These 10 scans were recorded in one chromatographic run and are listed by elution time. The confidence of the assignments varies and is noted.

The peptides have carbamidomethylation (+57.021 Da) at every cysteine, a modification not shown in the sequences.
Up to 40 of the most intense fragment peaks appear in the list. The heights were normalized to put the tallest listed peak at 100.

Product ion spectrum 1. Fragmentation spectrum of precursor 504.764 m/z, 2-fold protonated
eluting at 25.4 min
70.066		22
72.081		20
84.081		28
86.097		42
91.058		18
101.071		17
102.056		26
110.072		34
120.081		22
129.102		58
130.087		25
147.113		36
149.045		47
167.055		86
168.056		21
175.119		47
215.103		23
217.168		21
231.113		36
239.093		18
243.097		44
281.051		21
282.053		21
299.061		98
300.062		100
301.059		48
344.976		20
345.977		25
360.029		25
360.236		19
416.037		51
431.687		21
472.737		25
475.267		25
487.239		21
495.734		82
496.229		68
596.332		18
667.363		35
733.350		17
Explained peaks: Imm-V = 72.081, Imm-E = 102.056, Imm-H = 110.072, y1 = 175.119, a2 = 215.103, b2 = 243.097, y6 = 596.332, y7 = 667.363
Call: (ac)-AEVAAAAAHR
Assignment confidence: speculative

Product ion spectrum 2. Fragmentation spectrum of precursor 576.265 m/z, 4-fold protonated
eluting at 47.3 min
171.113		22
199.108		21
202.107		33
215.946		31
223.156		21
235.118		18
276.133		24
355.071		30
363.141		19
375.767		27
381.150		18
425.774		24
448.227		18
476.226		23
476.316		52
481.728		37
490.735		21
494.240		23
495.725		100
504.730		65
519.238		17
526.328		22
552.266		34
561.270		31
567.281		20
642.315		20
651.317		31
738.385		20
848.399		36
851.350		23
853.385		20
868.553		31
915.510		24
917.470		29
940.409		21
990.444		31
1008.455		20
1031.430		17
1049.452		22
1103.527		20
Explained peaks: b4-H2O = 363.141, b4 = 381.150, b5-H2O = 476.226, b5 = 494.240, b9-H2O++ = 495.725, b9++ = 504.730, b10-H2O++ = 552.266, b10++ = 561.270, int(PTPSSP) = 567.281, b12-H2O++ = 651.317, b8-H2O = 853.385, b9-H2O = 990.444, b9 = 1008.455, b10-H2O = 1103.527
Call: EGGHIVYDHLPTPSSPHESEN
Assignment confidence: tentative

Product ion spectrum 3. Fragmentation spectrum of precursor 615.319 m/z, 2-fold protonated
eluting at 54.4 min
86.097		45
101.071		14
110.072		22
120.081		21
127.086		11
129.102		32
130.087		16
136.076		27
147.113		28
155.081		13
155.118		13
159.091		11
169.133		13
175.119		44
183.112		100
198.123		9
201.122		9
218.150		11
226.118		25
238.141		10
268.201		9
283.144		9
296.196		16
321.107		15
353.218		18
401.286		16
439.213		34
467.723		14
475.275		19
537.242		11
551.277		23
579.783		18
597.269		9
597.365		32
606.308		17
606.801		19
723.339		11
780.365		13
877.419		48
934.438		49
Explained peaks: Imm-L/I = 86.097, int(GP-CO) = 127.086, int(GP) = 155.081, a2 = 155.118, y1 = 175.119, b2 = 183.112, a3 = 268.201, b3 = 296.196, b4 = 353.218, y8++ = 439.213, y9++ = 467.723, y4 = 537.242, precursor-H2O++ = 606.308, precursor-NH3++ = 606.801, y6 = 723.339, y7 = 780.365, y8 = 877.419, y9 = 934.438
Call: (+26)-VGIGPGSVCTTR
Assignment confidence: good

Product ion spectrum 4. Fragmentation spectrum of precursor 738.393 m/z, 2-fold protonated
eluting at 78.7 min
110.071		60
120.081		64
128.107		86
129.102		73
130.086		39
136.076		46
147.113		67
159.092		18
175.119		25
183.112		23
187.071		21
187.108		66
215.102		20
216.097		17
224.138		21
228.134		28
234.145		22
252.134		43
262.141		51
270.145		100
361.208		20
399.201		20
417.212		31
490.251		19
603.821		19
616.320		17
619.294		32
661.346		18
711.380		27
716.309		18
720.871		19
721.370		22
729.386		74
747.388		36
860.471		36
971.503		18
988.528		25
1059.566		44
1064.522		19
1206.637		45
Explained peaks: Imm-F = 120.081, a1 = 128.107, y1-H2O = 129.102, y1-NH3 = 130.086, y1 = 147.113, int(VD-CO) = 187.108, int(VD) = 215.102, b2-H2O = 252.134, y2 = 262.141, b2 = 270.145, y3 = 361.208, b3-H2O = 399.201, b3 = 417.212, y4 = 490.251, y10++ = 603.821, y5 = 619.294, b6-H2O = 711.380, b6 = 729.386, y6 = 747.388, y7 = 860.471, y8-NH3 = 971.503, y8 = 988.528, y9 = 1059.566, y10 = 1206.637
Call: (ac)-LNFAQLKEEVDK
Assignment confidence: fair

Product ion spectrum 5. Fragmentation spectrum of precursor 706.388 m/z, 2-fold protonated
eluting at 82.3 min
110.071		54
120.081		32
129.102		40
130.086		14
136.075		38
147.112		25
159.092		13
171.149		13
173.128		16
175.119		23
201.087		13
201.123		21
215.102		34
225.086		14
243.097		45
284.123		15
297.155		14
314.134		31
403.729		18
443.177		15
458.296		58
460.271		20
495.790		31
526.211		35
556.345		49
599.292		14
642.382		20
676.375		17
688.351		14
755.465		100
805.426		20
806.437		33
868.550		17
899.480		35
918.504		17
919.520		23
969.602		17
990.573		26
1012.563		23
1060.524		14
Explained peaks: y1-H2O = 129.102, y1-NH3 = 130.086, y1 = 147.112, a2 = 215.102, b2-H2O = 225.086, b2 = 243.097, b3 = 314.134, b4 = 443.177, y4 = 458.296, b5-H2O = 526.211, y7 = 755.465, y8 = 868.550, y9 = 969.602
Call: (ac)-AEAETLPSLPITK
Assignment confidence: good

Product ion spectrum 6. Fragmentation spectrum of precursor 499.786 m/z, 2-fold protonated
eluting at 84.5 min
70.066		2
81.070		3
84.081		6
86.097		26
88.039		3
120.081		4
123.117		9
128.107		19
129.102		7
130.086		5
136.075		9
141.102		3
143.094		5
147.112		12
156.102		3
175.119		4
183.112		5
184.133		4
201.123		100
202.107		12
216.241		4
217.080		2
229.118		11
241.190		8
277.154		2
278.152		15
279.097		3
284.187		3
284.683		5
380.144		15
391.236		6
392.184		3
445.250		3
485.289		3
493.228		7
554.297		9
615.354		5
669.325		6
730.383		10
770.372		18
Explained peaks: Imm-L/I = 86.097, Imm-D = 88.039, a1 = 128.107, b1 = 156.102, y1 = 175.119, a2 = 241.190, y4 = 445.250, y6 = 615.354, y7 = 730.383
Call: (ac)-LLDGLAQAR
Assignment confidence: fair

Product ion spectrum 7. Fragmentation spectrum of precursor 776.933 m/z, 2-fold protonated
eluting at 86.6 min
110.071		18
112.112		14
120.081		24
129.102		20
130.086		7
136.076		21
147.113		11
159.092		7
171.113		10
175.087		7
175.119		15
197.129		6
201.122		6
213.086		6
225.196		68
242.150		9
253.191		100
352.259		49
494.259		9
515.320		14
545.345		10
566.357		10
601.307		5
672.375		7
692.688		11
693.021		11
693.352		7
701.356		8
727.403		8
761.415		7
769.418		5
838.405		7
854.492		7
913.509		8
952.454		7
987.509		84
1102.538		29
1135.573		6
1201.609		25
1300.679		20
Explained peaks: a1 = 112.112, y1-H2O = 129.102, y1-NH3 = 130.086, y1 = 147.113, int(DP) = 213.086, a2 = 225.196, b2 = 253.191, b3 = 352.259, y8++ = 494.259, y4 = 545.345, b5 = 566.357, y10++ = 601.307, y6 = 761.415, y8 = 987.509, y9 = 1102.538, y10 = 1201.609, y11 = 1300.679
Call: (+26)-LLVVDPETDERLK
Assignment confidence: fair

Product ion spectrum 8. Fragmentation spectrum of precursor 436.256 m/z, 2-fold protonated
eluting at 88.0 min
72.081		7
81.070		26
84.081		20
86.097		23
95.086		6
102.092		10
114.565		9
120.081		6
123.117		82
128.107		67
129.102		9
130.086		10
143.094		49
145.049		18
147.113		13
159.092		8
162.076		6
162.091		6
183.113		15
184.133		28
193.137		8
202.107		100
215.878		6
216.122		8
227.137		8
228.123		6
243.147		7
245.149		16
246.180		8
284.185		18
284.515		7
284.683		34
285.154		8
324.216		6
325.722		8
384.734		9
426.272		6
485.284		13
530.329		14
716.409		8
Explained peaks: Imm-V = 72.081, Imm-K-NH3 = 84.081, Imm-L/I = 86.097, a1 = 128.107, y1-H2O = 129.102, y1-NH3 = 130.086, y1 = 147.113, Imm-W = 159.092, y2 = 246.180, int(NGL) = 285.154, y5 = 530.329, y6 = 716.409
Call: (ac)-LWNGLVK
Assignment confidence: fair

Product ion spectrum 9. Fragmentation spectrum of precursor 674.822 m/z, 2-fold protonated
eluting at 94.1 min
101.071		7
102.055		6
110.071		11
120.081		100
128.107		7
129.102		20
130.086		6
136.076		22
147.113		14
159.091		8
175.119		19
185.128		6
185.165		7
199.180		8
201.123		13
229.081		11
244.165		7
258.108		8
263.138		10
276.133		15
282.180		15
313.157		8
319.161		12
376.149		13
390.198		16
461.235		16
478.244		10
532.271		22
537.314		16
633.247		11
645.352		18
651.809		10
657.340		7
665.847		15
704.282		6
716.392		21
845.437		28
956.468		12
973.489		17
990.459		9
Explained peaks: Imm-Q = 101.071, Imm-E = 102.055, Imm-F = 120.081, y1-H2O = 129.102, y1-NH3 = 130.086, y1 = 147.113, int(AL) = 185.128, b2 = 229.081, int(QE) = 258.108, int(FQ) = 276.133, y3 = 319.161, b3 = 376.149, y4 = 390.198, y5 = 461.235, y10-H2O++ = 478.244, y6 = 532.271, b5 = 633.247, y7 = 645.352, b6 = 704.282, y8 = 716.392, y9 = 845.437, y10-NH3 = 956.468, y10 = 973.489
Call: (fo)-EAFQEALAAAGDK
Assignment confidence: good

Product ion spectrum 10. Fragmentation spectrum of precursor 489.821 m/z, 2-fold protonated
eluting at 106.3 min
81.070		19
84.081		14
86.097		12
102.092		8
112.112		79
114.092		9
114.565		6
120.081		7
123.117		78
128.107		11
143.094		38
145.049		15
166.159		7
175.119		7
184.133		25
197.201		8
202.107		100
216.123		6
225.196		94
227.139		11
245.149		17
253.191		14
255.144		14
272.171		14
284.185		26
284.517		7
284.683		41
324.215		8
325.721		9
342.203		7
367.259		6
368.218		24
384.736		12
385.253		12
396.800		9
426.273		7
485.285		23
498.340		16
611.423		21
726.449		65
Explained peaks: Imm-L/I = 86.097, a1 = 112.112, y1 = 175.119, a2 = 225.196, b2 = 253.191, y2-NH3 = 255.144, y2 = 272.171, int(IDL) = 342.203, b3 = 368.218, y3 = 385.253, y4 = 498.340, y5 = 611.423, y6 = 726.449
Call: (+26)-IIDLIIPR
Assignment confidence: fair

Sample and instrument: The analysed material came from Mus musculus. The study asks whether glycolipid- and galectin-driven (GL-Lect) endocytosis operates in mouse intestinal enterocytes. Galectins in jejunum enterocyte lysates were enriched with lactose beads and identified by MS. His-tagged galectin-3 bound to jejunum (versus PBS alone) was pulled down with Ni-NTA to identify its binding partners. Sample conditions: strain: C57BL/6; material: jejunum enterocytes. Proteins were subjected to digestion with trypsin. Fragment ions were generated by HCD.